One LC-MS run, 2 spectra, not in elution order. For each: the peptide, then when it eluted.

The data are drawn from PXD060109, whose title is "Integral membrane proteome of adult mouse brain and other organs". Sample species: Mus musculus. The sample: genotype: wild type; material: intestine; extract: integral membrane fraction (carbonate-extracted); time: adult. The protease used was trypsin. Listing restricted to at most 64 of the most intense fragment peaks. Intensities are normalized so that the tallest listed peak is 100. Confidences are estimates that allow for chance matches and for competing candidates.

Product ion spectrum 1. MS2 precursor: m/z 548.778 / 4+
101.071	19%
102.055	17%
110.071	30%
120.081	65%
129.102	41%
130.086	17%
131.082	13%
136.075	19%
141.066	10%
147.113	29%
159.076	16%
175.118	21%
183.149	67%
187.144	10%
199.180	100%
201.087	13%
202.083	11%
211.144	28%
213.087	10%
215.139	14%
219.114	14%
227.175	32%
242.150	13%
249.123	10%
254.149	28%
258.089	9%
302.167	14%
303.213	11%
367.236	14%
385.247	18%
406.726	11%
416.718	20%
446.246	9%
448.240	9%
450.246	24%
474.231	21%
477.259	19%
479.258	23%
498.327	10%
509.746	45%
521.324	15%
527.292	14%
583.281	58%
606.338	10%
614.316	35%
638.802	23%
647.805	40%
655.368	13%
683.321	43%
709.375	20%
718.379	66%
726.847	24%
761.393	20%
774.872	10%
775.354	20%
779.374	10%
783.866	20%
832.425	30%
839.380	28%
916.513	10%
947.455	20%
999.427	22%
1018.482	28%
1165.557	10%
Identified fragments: 199.180 is a2, 120.081 is imm F, 583.281 is y9^2+, 509.746 is y8^2+, 683.321 is y11^2+, 129.102 is y1-18, 647.805 is y10^2+, 614.316 is y4, 227.175 is b2, 832.425 is y6, 110.071 is imm H, 147.113 is y1, 839.380 is y14-17^2+, 1018.482 is y8, 726.847 is y12^2+, 638.802 is y10-18^2+, 474.231 is y7^2+, 416.718 is y6^2+, 761.393 is y5, 775.354 is y13-17^2+, 783.866 is y13^2+, 947.455 is y7, 101.071 is imm Q, 477.259 is y3, 385.247 is b4, 130.086 is y1-17, 102.055 is imm E, 159.076 is GT internal, 367.236 is b4-18, 219.114 is FA internal, 215.139 is TL internal, 242.150 is LQ internal, 131.082 is GT-28 internal, 201.087 is AE internal, 202.083 is NS internal, 303.213 is y2, 187.144 is TL-28 internal, 1165.557 is y9, 498.327 is b5, 141.066 is GT-18 internal
Top hit: IIGTLQNSAEFADAFHC[+71.0371]RK (prob. 90%)
Retention time: 94.6 min

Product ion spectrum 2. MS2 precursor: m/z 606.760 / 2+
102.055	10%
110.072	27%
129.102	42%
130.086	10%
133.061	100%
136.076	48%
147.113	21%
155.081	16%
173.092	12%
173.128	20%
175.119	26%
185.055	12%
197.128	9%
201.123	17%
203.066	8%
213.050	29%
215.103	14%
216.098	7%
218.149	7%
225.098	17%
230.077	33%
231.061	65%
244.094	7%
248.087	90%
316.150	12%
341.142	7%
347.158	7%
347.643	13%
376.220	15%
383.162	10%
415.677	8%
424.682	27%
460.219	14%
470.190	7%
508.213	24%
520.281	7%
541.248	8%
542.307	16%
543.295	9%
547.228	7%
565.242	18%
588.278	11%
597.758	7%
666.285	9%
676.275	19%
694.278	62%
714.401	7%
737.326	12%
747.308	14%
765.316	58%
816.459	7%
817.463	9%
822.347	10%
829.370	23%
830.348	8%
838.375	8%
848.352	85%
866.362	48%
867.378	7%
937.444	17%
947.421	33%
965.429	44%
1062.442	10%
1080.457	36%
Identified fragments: 133.061 is y1, 248.087 is y2, 848.352 is b9-18, 231.061 is y2-17, 694.278 is b7, 765.316 is b8, 866.362 is b9, 965.429 is b10, 1080.457 is b11, 947.421 is b10-18, 230.077 is y2-18, 424.682 is b9-18^2+, 110.072 is imm H, 508.213 is b5, 173.128 is TV-28 internal, 676.275 is b7-18, 565.242 is b6, 201.123 is TV internal, 225.098 is b2, 155.081 is GP internal, 747.308 is b8-18, 215.103 is VD internal, 347.643 is b7^2+, 173.092 is AT internal, 737.326 is a8, 316.150 is TVD internal, 102.055 is imm E, 383.162 is b8^2+, 1062.442 is b11-18, 666.285 is a7, 597.758 is prec-18^2+, 347.158 is y3, 547.228 is b6-18
Top hit: HSGPEGEATVDN (prob. 99%)
Retention time: 27.1 min